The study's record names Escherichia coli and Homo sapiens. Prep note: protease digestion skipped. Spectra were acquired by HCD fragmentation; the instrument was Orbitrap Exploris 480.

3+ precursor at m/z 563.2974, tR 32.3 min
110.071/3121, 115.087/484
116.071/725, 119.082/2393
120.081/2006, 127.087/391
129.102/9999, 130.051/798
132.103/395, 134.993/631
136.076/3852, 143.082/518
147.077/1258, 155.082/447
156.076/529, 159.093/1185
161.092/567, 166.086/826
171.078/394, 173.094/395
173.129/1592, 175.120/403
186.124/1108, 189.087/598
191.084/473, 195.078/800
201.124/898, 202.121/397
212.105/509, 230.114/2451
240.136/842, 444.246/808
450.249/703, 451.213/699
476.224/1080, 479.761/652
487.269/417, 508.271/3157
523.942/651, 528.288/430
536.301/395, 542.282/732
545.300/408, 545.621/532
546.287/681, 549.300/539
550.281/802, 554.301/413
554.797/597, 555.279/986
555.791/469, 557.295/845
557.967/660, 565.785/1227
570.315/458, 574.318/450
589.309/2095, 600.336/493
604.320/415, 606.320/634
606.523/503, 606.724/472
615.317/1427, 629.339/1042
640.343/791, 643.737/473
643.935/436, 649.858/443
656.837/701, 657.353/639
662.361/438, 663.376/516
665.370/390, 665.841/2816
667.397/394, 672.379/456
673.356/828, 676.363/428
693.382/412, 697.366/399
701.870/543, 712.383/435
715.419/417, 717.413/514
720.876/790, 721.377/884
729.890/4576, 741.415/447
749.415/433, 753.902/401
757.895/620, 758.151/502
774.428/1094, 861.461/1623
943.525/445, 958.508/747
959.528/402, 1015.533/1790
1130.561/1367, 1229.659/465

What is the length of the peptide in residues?
It has 15 residues.

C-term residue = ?
That is aspartate (D).

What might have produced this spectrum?
TQKTVDGPSGKLWRD 0.99

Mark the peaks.
159.093 -> W immonium, 202.121 -> a2, 212.105 -> b2-H2O, 230.114 -> b2, 444.246 -> internal KTVD, 476.224 -> y3, 479.761 -> y8++, 508.271 -> y9++, 557.295 -> prec-H2O+++, 565.785 -> y10++, 589.309 -> y4, 606.320 -> y11-H2O++, 615.317 -> y11++, 656.837 -> y12-H2O++, 665.841 -> y12++, 673.356 -> b6, 717.413 -> y5, 721.377 -> y13-NH3++, 729.890 -> y13++, 774.428 -> y6, 861.461 -> y7, 958.508 -> y8, 1015.533 -> y9, 1130.561 -> y10

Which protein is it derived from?
Glyceraldehyde-3-phosphate dehydrogenase (GAPDH, P04406, Homo sapiens), residues 184 to 198.

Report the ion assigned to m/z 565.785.
The peak at m/z 565.785 comes from y10++, that is, the last 10 residues (DGPSGKLWRD), charge 2+.